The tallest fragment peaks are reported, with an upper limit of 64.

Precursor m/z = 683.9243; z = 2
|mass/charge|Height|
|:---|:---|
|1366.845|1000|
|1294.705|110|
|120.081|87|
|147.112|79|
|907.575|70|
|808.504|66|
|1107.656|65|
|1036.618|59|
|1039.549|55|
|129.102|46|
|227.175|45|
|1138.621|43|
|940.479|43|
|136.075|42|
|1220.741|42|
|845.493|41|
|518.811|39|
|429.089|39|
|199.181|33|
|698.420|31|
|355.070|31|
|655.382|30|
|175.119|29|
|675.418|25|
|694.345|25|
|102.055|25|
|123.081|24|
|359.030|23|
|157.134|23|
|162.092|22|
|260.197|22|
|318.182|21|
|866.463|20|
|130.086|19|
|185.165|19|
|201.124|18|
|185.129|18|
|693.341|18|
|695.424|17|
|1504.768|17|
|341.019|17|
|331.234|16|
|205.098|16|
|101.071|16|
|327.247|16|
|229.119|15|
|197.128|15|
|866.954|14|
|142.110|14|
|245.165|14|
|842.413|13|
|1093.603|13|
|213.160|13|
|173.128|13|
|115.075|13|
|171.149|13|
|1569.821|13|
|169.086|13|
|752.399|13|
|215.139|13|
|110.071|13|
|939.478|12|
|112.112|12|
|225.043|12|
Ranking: {"RPALASVIVEALK": "99%"}
PTMs: none; Intensity explained: 56%; Bonds covered: 6 of 12; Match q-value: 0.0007; Residues the ladder does not order: R1-V7
Fragment matches:
m/z 147.11: y1
m/z 260.20: y2
m/z 331.23: y3
m/z 695.42: b7
m/z 808.50: b8
m/z 907.58: b9
m/z 1036.62: b10
m/z 518.81: b10 2+
m/z 1107.66: b11
m/z 1220.74: b12
m/z 129.10: y1-H2O
m/z 130.09: y1-NH3
m/z 675.42: precursor-NH3 2+
m/z 1366.85: precursor
m/z 102.06: immonium E

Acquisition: Species of origin: Nicotiana benthamiana. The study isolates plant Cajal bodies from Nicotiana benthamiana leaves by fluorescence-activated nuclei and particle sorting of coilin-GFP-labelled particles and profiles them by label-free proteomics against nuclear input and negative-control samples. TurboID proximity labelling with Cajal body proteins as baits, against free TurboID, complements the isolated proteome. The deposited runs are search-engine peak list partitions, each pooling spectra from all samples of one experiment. The protein sample was treated with trypsin for digestion. Fragments with a clear isotope pattern were recalculated as singly charged ions.